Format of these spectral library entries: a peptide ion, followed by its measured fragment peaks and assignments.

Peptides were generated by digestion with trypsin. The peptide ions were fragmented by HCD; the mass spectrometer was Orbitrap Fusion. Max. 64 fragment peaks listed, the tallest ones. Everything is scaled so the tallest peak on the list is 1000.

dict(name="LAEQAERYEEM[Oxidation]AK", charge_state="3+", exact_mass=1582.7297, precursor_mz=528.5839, mz=[136.076, 147.113, 155.082, 157.134, 173.092, 175.119, 185.129, 199.108, 200.140, 201.087, 201.123, 218.150, 227.103, 240.098, 258.108, 275.172, 289.163, 301.188, 329.145, 365.186, 430.231, 486.305, 491.248, 501.322, 536.240, 539.763, 542.305, 571.761, 572.264, 594.787, 595.280, 603.791, 627.276, 629.336, 630.338, 635.792, 650.797, 659.308, 659.809, 668.313, 671.254, 688.397, 691.304, 700.312, 703.831, 735.830, 742.421, 758.398, 871.483, 872.483, 888.381, 906.396, 942.524, 977.434, 1007.452, 1017.423, 1035.437, 1043.544, 1078.504, 1106.473, 1161.516, 1189.516, 1253.511, 1260.551], intensity=[77, 384, 88, 1000, 167, 107, 611, 150, 91, 181, 70, 324, 130, 160, 85, 73, 69, 159, 103, 89, 93, 96, 139, 95, 78, 176, 184, 161, 170, 104, 118, 350, 103, 111, 176, 225, 68, 209, 233, 655, 96, 73, 120, 516, 935, 670, 68, 193, 71, 94, 76, 145, 67, 92, 71, 77, 202, 95, 174, 164, 76, 98, 75, 79], assignment=["imm(Y)", "y1", "", "a2", "", "", "b2", "", "y2-H2O", "", "y2-NH3", "y2", "", "", "", "", "", "y3-CH4SO", "int AEQ", "y3", "y4-CH4SO", "", "", "", "y8++", "y9-CH4SO++", "", "y9++", "y9++ iso1", "", "", "y10-CH4SO++", "y10-NH3++", "", "", "y10++", "", "", "", "y11-CH4SO++", "", "", "y11-H2O++", "y11++", "y12-CH4SO++", "y12++", "", "", "", "", "", "", "", "", "", "", "", "", "", "", "", "", "", ""])
Match confidence: 0.99

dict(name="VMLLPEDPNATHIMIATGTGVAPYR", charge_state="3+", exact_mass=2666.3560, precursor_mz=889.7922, mz=[173.428, 175.119, 199.180, 203.121, 205.117, 215.138, 217.137, 226.119, 227.103, 231.116, 245.133, 283.139, 284.513, 290.758, 299.179, 320.408, 342.130, 344.200, 364.794, 366.178, 383.827, 418.210, 435.235, 506.269, 521.249, 618.271, 624.261, 634.331, 671.320, 798.391, 819.434, 820.429, 821.429, 862.367, 921.475, 927.976, 935.487, 935.987, 951.527, 968.494, 975.454, 976.459, 992.516, 993.511, 1058.024, 1071.554, 1088.550, 1089.031, 1098.035, 1105.595, 1106.045, 1106.549, 1107.047, 1163.087, 1219.585, 1236.638, 1237.643, 1349.719, 1486.775, 1487.784, 1587.811, 1588.830, 1666.187, 1870.974], intensity=[160, 51, 88, 592, 72, 51, 49, 51, 64, 1000, 63, 70, 47, 50, 94, 45, 156, 516, 52, 57, 49, 67, 79, 81, 67, 51, 48, 70, 48, 55, 82, 113, 122, 114, 149, 93, 150, 589, 47, 72, 109, 129, 178, 270, 67, 62, 55, 57, 95, 168, 256, 508, 947, 74, 55, 339, 428, 213, 137, 143, 89, 117, 52, 96], assignment=["", "y1", "", "a2", "", "", "int ML-CO", "", "int PE", "b2", "int ML", "int PNA", "", "", "", "", "int PED", "b3", "", "", "", "y3-NH3", "y3", "y4", "int PNATH", "", "int PEDPNA", "int PNATHI", "", "", "", "y8", "y16-NH3++", "", "y9", "", "y18++", "", "", "", "", "", "y10", "", "", "", "", "", "", "y11", "y21++", "y21++ iso1", "y21++ iso2", "", "", "y12", "y12 iso1", "y13", "y14", "y14 iso1", "y15", "", "", ""])
Match confidence: 0.99

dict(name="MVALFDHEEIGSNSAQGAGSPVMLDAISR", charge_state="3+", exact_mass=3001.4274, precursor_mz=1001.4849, mz=[164.781, 169.133, 172.640, 173.428, 174.816, 185.128, 186.993, 197.128, 202.078, 203.121, 217.067, 231.116, 234.187, 251.052, 257.465, 262.151, 302.153, 304.532, 339.141, 446.273, 501.276, 501.780, 561.296, 613.264, 658.242, 674.383, 756.846, 766.346, 792.356, 805.422, 814.388, 866.952, 894.405, 943.432, 1072.477, 1088.578, 1145.596, 1185.556, 1186.555, 1216.635, 1217.632, 1242.582, 1256.640, 1273.657, 1301.570, 1329.600, 1330.629, 1373.575, 1401.717, 1443.675, 1531.698], intensity=[74, 100, 72, 462, 81, 97, 85, 97, 53, 329, 84, 150, 81, 77, 101, 147, 316, 96, 88, 380, 99, 99, 162, 92, 126, 308, 102, 113, 120, 342, 157, 121, 107, 110, 336, 269, 1000, 347, 353, 153, 153, 185, 134, 666, 116, 138, 111, 108, 220, 140, 110], assignment=["", "int PV-CO", "", "", "", "int AL", "", "int PV", "", "a2", "", "b2", "", "", "", "y2", "b3", "", "", "y4", "y9++", "y9++ iso1", "y5", "", "", "y6", "b14-H2O++", "", "b15-H2O++", "y7", "b7", "", "", "b8", "b9", "y10", "y11", "b10", "b10 iso1", "y12", "y12 iso1", "b11", "y13-NH3", "y13", "", "", "", "", "y14", "", ""])
Match confidence: 0.99